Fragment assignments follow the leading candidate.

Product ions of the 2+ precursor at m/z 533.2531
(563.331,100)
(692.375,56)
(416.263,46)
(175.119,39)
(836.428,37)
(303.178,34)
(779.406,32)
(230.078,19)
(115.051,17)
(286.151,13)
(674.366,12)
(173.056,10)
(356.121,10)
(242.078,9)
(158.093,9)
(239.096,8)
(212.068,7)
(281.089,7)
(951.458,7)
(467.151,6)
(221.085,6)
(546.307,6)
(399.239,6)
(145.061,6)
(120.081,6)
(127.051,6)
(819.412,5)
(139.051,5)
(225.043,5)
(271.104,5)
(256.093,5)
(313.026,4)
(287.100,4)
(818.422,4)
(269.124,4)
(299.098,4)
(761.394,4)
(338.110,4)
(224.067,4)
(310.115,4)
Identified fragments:
- 175.119: y(1) +R
- 303.178: y(2) +Q
- 416.263: y(3) +L
- 563.331: y(4) +F
- 692.375: y(5) +E
- 779.406: y(6) +S
- 836.428: y(7) +G
- 951.458: y(8) +D
- 115.051: b(2) +GG
- 230.078: b(3) +D
- 287.100: b(4) +G
- 158.093: y(1)-NH3
- 286.151: y(2)-NH3
- 399.239: y(3)-NH3
- 546.307: y(4)-NH3
- 674.366: y(5)-H2O
- 761.394: y(6)-H2O
- 818.422: y(7)-H2O
- 212.068: b(3)-H2O
- 356.121: b(5)-H2O
- 127.051: int(GS-H2O)
- 145.061: int(GS)
- 173.056: int(GD)
- 120.081: Imm-F
Peptide: GGDGSEFLQR
Estimated probability: 99%
Formula: C44H68N14O17 | Cleavages seen: 8 of 9 | Protein: Protein HEXIM1 (HEXIM1, O94992) | Taxon: Homo sapiens | Order not shown by the fragments: none

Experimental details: The sample derives from Homo sapiens. The peptide ions were fragmented by HCD.